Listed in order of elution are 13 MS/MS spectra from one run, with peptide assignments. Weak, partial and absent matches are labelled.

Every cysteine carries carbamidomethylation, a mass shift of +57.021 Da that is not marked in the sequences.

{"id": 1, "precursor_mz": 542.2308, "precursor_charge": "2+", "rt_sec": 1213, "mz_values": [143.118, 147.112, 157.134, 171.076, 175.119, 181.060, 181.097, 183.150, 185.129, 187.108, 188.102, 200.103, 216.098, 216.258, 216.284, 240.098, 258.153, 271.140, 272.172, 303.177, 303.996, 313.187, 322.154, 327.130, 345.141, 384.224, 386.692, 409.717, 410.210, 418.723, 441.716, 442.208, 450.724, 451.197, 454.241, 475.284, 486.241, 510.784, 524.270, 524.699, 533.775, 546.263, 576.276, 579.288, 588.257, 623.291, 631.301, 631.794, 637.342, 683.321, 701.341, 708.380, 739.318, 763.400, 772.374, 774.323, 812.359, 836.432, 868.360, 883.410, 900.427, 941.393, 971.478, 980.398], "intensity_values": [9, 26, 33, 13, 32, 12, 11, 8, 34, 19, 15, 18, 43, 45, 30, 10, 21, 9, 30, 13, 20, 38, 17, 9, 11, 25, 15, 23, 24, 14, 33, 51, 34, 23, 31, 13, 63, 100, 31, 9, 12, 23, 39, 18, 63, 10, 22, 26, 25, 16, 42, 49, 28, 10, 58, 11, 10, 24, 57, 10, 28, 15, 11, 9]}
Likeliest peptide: SQECFQER
Assignment confidence: 90%
Modified residues: only the fixed ones; Error: +1.8 ppm; Observed mass: 1082.447 Da; Residues the ladder does not order: S1-Q2, F5-E7
Assigned peaks: 175.119 (y1 +R) | 579.288 (y4 +FQE) | 739.318 (y5 +C) | 868.360 (y6 +E) | 216.098 (b2 +SQ) | 345.141 (b3 +E) | 327.130 (b3-H2O) | 188.102 (a2)

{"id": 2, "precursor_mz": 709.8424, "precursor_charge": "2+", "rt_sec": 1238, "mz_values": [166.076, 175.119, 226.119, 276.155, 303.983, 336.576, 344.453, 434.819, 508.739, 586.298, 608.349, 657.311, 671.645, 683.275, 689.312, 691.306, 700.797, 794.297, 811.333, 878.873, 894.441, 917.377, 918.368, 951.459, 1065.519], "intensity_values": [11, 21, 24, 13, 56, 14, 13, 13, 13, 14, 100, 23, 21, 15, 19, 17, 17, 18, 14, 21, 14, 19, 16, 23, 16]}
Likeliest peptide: AGPQNGGGGDPPAAPR
Assignment confidence: 90%
Modified residues: none; Error: +0.3 ppm; Observed mass: 1417.670 Da; Residues the ladder does not order: A1-P3, G7-D10, P11-P15
Assigned peaks: 175.119 (y1 +R) | 608.349 (y6) | 894.441 (y10) | 951.459 (y11 +G) | 1065.519 (y12 +N) | 226.119 (b3 +AGP) | 811.333 (b10) | 794.297 (b10-NH3)

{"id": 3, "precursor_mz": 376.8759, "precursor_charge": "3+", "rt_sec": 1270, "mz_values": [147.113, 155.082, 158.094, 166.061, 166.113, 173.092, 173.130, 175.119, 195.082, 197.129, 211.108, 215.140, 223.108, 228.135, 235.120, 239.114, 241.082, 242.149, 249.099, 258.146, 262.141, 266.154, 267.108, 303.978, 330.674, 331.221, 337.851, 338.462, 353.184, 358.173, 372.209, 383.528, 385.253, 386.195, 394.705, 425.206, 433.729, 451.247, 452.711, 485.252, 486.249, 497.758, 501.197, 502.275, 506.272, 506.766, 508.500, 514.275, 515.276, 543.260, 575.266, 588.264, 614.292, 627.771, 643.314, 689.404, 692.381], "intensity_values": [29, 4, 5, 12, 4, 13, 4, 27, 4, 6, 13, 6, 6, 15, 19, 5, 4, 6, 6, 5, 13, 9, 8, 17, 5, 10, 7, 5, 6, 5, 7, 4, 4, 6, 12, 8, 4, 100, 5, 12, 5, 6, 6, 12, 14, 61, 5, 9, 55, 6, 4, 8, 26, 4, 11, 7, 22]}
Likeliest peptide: VQLQEAERR
Assignment confidence: 99%
Modified residues: none; Error: +1.0 ppm; Observed mass: 1127.606 Da; Residues the ladder does not order: A6-E7
Assigned peaks: 175.119 (y1 +R) | 331.221 (y2 +R) | 166.113 (y2^2+) | 266.154 (y4^2+ +AE) | 330.674 (y5^2+ +E) | 394.705 (y6^2+ +Q) | 451.247 (y7^2+ +L) | 515.276 (y8^2+ +Q) | 228.135 (b2 +VQ) | 158.094 (y1-NH3) | 514.275 (y4-NH3) | 643.314 (y5-NH3) | 386.195 (y6-NH3^2+) | 506.272 (y8-H2O^2+) | 506.766 (y8-NH3^2+) | 211.108 (b2-NH3) | 242.149 (int QL)

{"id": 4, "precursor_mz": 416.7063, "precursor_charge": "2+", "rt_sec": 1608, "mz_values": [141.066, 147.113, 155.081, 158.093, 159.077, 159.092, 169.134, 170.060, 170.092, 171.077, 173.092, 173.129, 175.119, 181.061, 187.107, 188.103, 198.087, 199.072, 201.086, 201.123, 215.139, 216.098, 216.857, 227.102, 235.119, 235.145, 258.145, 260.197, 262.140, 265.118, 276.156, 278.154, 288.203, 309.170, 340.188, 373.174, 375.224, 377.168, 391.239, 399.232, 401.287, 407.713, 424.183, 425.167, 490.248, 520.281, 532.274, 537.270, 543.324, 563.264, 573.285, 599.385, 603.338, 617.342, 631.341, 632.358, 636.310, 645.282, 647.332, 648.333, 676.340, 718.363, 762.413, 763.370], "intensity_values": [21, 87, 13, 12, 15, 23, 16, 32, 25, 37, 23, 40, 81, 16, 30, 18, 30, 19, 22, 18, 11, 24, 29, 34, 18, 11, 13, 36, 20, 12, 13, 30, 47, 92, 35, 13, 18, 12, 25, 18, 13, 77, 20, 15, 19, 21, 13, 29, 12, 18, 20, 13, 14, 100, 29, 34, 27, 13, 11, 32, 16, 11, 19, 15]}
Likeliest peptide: NDLIDDK
Assignment confidence: 90%
Modified residues: none; Error: +0.8 ppm; Observed mass: 831.398 Da; Residues the ladder does not order: none
Assigned peaks: 147.113 (y1 +K) | 262.140 (y2 +D) | 377.168 (y3 +D) | 490.248 (y4 +I) | 603.338 (y5 +L) | 718.363 (y6 +D)

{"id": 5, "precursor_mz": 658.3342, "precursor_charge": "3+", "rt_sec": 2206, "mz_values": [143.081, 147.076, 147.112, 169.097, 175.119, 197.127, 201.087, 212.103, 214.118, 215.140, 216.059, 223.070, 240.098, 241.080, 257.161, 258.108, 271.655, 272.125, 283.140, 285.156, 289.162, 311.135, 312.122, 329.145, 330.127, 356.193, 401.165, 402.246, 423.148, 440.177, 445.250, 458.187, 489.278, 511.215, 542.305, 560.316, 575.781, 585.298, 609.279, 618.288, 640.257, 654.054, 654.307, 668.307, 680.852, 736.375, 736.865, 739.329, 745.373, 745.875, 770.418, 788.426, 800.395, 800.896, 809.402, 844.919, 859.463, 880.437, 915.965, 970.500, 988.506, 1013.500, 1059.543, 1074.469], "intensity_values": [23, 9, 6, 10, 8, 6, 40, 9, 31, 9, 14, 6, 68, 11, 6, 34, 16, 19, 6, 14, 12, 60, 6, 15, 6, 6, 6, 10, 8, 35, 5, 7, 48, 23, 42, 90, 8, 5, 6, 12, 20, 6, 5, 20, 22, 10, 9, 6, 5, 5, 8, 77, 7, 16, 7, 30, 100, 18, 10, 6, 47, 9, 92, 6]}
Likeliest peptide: AAAAAQEPLHNEEVPAAAGR
Assignment confidence: 99%
Modified residues: none; Error: +2.3 ppm; Observed mass: 1971.981 Da; Residues the ladder does not order: P8-L9, N11-E12, E13-V14, A17-G19
Assigned peaks: 175.119 (y1 +R) | 445.250 (y5) | 542.305 (y6 +P) | 271.655 (y6^2+) | 770.418 (y8 +EV) | 1013.500 (y10 +NE) | 575.781 (y11^2+ +H) | 680.852 (y13^2+ +PL) | 745.373 (y14^2+ +E) | 809.402 (y15^2+ +Q) | 844.919 (y16^2+ +A) | 880.437 (y17^2+ +A) | 915.965 (y18^2+ +A) | 143.081 (b2 +AA) | 214.118 (b3 +A) | 285.156 (b4 +A) | 356.193 (b5 +A) | 800.395 (b16^2+) | 736.375 (y14-H2O^2+) | 736.865 (y14-NH3^2+) | 800.896 (y15-NH3^2+) | 257.161 (a4) | 311.135 (int AQE-H2O) | 329.145 (int AQE) | 745.875 (y14^2+ 13C)

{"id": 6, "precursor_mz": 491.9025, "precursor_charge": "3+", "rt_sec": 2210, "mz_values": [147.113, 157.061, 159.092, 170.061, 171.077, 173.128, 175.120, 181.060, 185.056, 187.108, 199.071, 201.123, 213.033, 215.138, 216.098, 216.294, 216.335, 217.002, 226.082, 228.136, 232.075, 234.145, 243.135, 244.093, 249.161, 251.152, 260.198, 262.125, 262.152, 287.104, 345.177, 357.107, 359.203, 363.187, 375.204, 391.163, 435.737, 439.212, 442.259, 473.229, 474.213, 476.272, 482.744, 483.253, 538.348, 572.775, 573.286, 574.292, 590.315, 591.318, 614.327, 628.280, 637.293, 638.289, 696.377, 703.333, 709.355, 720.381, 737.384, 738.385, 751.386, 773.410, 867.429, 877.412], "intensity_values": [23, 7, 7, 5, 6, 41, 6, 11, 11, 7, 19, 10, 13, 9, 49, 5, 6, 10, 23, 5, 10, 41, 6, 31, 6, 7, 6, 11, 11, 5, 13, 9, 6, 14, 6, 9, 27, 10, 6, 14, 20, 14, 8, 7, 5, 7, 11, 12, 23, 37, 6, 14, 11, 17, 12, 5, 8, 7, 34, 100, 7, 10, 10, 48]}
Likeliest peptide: SLELEEHETQMK
Assignment confidence: 90%
Modified residues: none; Error: +2.7 ppm; Observed mass: 1472.686 Da; Residues the ladder does not order: S1-L2, L4-M11
Assigned peaks: 147.113 (y1 +K) | 572.775 (y9^2+) | 637.293 (y10^2+ +E) | 201.123 (b2 +SL) | 628.280 (y10-H2O^2+) | 173.128 (a2)
Likely also present: NEFNLESK, charge 2, m/z 490.74; its peaks: 234.145 (y2) | 244.093 (b2) | 363.187 (y3) | 391.163 (b3) | 476.272 (y4) | 590.315 (y5) | 737.384 (y6)

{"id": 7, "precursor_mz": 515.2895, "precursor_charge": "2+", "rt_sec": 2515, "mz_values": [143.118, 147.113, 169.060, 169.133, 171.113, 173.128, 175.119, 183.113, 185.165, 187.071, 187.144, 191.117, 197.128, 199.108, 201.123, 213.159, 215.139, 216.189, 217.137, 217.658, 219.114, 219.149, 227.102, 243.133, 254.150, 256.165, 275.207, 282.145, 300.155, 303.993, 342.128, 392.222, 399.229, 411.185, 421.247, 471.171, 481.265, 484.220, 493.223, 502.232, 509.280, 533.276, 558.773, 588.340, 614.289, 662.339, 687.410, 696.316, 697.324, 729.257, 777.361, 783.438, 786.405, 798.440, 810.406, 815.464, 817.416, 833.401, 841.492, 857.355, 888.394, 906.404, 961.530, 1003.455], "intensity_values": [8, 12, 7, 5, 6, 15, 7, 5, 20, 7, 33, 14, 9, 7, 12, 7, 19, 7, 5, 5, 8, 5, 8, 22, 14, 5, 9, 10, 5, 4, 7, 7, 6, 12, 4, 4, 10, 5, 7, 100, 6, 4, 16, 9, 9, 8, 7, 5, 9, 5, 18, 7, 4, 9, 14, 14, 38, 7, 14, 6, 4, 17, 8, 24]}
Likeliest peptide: LVGGDLVNSR
Assignment confidence: 90%
Modified residues: none; Error: +2.9 ppm; Observed mass: 1028.564 Da; Residues the ladder does not order: L1-V2, G3-D5, L6-S9
Assigned peaks: 175.119 (y1 +R) | 588.340 (y5) | 817.416 (y8 +GGD) | 213.159 (b2 +LV) | 185.165 (a2)
Likely also present: EGLELPEDEEEKK, charge 3, m/z 515.58; its peaks: 147.113 (y1) | 187.071 (b2) | 275.207 (y2) | 300.155 (b3) | 662.339 (y5) | 777.361 (y6) | 906.404 (y7) | 1003.455 (y8)

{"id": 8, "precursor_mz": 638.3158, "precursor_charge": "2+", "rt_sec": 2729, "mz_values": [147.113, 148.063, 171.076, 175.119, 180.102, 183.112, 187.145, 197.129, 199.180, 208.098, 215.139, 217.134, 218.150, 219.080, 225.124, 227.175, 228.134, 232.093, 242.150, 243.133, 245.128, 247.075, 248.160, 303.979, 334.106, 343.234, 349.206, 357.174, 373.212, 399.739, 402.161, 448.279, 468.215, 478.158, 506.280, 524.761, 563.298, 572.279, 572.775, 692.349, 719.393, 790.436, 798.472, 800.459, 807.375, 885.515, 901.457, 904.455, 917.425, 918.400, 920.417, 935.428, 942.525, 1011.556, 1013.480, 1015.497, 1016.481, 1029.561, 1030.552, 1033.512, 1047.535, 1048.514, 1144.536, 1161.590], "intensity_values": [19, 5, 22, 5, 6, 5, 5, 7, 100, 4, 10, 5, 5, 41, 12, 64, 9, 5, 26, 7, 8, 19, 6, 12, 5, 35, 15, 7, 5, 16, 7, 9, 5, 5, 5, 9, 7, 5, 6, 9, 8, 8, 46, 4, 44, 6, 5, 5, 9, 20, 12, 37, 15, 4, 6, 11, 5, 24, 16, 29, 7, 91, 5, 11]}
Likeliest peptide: DMSGSPASSIPVK
Assignment confidence: 99%
Modified residues: none; Error: -0.5 ppm; Observed mass: 1274.617 Da; Residues the ladder does not order: D1-M2, G4-S5, P6-I10, P11-V12
Assigned peaks: 147.113 (y1 +K) | 343.234 (y3 +PV) | 798.472 (y8) | 399.739 (y8^2+) | 942.525 (y10 +GS) | 1029.561 (y11 +S) | 247.075 (b2 +DM) | 334.106 (b3 +S) | 478.158 (b5 +GS) | 1011.556 (y11-H2O) | 506.280 (y11-H2O^2+) | 219.080 (a2) | 232.093 (int SGS)

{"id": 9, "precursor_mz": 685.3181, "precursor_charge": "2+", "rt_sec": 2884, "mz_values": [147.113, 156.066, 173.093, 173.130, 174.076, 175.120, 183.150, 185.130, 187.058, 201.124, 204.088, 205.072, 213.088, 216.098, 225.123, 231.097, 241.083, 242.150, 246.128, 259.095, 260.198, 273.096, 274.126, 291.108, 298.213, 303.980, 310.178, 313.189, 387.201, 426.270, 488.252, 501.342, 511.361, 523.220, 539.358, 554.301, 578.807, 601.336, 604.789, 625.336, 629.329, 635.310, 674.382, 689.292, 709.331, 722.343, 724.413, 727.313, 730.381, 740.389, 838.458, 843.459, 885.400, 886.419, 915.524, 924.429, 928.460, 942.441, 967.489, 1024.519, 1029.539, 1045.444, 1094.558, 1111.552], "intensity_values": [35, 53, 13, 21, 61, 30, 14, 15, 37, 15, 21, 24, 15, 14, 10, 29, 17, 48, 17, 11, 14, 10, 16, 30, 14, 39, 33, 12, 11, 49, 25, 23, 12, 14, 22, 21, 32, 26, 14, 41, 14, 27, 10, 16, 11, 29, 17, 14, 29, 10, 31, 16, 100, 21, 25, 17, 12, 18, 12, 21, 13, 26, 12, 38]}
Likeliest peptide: EESGENVAMIYK
Assignment confidence: 99%
Modified residues: none; Error: -1.1 ppm; Observed mass: 1368.622 Da; Residues the ladder does not order: M9-I10
Assigned peaks: 147.113 (y1 +K) | 310.178 (y2 +Y) | 554.301 (y4 +MI) | 625.336 (y5 +A) | 724.413 (y6 +V) | 838.458 (y7 +N) | 967.489 (y8 +E) | 1024.519 (y9 +G) | 1111.552 (y10 +S) | 259.095 (b2 +EE) | 241.083 (b2-H2O) | 231.097 (a2)

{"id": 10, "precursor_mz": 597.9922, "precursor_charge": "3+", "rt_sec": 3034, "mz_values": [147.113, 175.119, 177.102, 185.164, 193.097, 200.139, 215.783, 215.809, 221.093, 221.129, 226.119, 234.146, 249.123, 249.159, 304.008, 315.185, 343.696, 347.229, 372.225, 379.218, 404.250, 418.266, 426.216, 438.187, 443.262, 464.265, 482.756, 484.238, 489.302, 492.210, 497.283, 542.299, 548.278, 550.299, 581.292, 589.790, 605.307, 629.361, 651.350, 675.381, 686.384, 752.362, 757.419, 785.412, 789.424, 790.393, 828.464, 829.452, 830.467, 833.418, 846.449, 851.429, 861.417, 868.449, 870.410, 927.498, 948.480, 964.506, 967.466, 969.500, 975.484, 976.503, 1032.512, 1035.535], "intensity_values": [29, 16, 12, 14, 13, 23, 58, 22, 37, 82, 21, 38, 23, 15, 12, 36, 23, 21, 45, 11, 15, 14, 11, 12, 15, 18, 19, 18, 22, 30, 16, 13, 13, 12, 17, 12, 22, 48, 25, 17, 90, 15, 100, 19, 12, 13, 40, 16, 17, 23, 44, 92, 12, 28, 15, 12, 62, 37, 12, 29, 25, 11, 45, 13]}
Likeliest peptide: VLAHEATELAAGPQGSLK
Assignment confidence: 99%
Modified residues: none; Error: +1.2 ppm; Observed mass: 1790.955 Da; Residues the ladder does not order: V1-E5, A6-E8, P13-Q14, S16-L17
Assigned peaks: 147.113 (y1 +K) | 347.229 (y3 +SL) | 404.250 (y4 +G) | 629.361 (y6 +PQ) | 315.185 (y6^2+) | 686.384 (y7 +G) | 343.696 (y7^2+) | 757.419 (y8 +A) | 379.218 (y8^2+) | 828.464 (y9 +A) | 550.299 (b5) | 851.429 (b8 +ATE) | 426.216 (b8^2+) | 964.506 (b9 +L) | 482.756 (b9^2+) | 1035.535 (b10 +A) | 833.418 (b8-H2O) | 185.164 (a2) | 226.119 (int AGP)

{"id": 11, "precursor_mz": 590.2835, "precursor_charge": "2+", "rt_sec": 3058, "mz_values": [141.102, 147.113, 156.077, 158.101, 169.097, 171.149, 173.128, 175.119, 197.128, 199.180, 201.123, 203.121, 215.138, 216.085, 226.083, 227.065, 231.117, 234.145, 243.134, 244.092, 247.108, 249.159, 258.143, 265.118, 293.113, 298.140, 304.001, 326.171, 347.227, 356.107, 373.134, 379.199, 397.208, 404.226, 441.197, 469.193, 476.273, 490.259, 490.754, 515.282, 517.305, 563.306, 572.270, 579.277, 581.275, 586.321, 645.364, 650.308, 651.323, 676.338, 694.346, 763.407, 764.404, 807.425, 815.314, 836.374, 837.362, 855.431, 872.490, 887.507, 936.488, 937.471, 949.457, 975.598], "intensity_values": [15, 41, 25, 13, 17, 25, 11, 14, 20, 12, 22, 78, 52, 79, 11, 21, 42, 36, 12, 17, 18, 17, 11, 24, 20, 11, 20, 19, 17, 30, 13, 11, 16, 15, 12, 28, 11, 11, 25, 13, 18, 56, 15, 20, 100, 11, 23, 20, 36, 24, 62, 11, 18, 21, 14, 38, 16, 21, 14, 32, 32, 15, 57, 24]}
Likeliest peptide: QDELMSEISK
Assignment confidence: 99%
Modified residues: none; Error: +3.0 ppm; Observed mass: 1178.552 Da; Residues the ladder does not order: Q1-D2
Assigned peaks: 147.113 (y1 +K) | 234.145 (y2 +S) | 347.227 (y3 +I) | 476.273 (y4 +E) | 563.306 (y5 +S) | 694.346 (y6 +M) | 807.425 (y7 +L) | 936.488 (y8 +E) | 244.092 (b2 +QD) | 373.134 (b3 +E) | 676.338 (y6-H2O) | 226.083 (b2-H2O) | 227.065 (b2-NH3) | 356.107 (b3-NH3) | 469.193 (b4-NH3) | 815.314 (b7-H2O) | 581.275 (precursor-H2O^2+)

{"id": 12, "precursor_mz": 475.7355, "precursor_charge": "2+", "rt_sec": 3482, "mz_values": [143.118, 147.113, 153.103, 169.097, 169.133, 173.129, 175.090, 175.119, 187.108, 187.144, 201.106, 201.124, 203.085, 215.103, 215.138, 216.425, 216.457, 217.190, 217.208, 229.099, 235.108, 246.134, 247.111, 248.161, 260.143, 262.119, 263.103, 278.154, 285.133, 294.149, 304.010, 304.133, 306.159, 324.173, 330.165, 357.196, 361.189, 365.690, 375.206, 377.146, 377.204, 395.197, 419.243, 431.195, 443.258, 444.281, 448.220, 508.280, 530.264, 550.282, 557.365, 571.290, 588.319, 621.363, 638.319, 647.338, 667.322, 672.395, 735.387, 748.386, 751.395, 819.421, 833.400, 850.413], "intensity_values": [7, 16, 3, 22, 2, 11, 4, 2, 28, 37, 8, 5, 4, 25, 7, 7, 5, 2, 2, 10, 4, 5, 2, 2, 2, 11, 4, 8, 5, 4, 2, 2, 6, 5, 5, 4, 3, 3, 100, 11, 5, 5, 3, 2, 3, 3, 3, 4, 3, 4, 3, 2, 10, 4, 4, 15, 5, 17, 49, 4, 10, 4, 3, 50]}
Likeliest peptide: MATPMLMR
Assignment confidence: 90%
Modified residues: none; Error: +1.8 ppm; Observed mass: 949.456 Da; Residues the ladder does not order: none
Assigned peaks: 175.119 (y1 +R) | 306.159 (y2 +M) | 419.243 (y3 +L) | 550.282 (y4 +M) | 647.338 (y5 +P) | 324.173 (y5^2+) | 748.386 (y6 +T) | 819.421 (y7 +A) | 203.085 (b2 +MA) | 304.133 (b3 +T) | 365.690 (y6-H2O^2+) | 175.090 (a2)
Likely also present: VDFNVPMK, charge 2, m/z 475.24; its peaks: 147.113 (y1) | 215.103 (b2) | 278.154 (y2) | 375.206 (y3) | 588.319 (y5) | 735.387 (y6) | 850.413 (y7)

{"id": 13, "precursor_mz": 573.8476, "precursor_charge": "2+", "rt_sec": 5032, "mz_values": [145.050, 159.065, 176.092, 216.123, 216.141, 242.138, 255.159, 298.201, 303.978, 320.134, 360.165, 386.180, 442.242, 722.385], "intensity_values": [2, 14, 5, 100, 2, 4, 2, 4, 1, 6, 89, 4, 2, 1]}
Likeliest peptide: VVLIPYISSR
Assignment confidence: 60%
Other possibilities: none of these [40%]
Observed mass: 1145.681 Da
Assigned peaks: 722.385 (y6)

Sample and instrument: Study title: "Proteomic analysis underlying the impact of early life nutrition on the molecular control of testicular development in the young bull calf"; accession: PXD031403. Derived from Bos taurus. Holstein bull calves were fed a high or moderate plane of nutrition for the first 12 weeks of life. Testes parenchyma proteomes were compared to see how early life nutrition affects testicular development. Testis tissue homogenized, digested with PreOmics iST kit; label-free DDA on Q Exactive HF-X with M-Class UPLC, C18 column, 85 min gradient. Recorded for this sample: material: testes parenchyma. Digest: trypsin. Fragmentation used: HCD.